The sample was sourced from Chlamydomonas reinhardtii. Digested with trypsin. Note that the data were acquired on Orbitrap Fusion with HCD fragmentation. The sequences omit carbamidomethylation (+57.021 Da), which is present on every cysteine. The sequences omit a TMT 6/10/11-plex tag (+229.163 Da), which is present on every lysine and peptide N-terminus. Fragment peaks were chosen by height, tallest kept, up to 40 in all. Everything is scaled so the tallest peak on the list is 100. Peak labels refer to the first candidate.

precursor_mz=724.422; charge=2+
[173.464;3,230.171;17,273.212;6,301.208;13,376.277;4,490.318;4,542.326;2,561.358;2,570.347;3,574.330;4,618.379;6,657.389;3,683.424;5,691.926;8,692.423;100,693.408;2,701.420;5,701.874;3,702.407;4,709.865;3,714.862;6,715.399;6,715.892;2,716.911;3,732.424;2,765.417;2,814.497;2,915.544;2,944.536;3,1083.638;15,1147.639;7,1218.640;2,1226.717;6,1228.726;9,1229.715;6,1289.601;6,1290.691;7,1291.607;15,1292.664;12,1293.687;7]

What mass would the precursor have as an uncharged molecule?
A neutral mass of 1446.829 Da follows from (m/z − 1.00728) × 2.

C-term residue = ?
K, lysine.

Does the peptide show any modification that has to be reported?
Yes: oxidation on M6.

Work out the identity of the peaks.
y1 at 376.277 | y3 at 490.318 | y4 at 561.358 | y5 at 618.379 | y6 at 765.417 | y10 at 1147.639 | b1 at 301.208 | b4 at 570.347 | b5 at 683.424 | y6-CH4SO at 701.420 | y7-CH4SO at 814.497 | y8-CH4SO at 915.544 | y10-CH4SO at 1083.638 | a1 at 273.212 | parent-CH4SO 2+ at 692.423 | intact tag at 230.171

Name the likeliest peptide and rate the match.
1. APATLM(ox)GAGGK - 99%

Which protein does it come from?
Uncharacterized protein (CHLRE_02g095125v5, A0A2K3E1T9), residues 1524 to 1534.

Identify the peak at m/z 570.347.
That peak, m/z 570.347, is b4: the first 4 residues (APAT), charge 1+.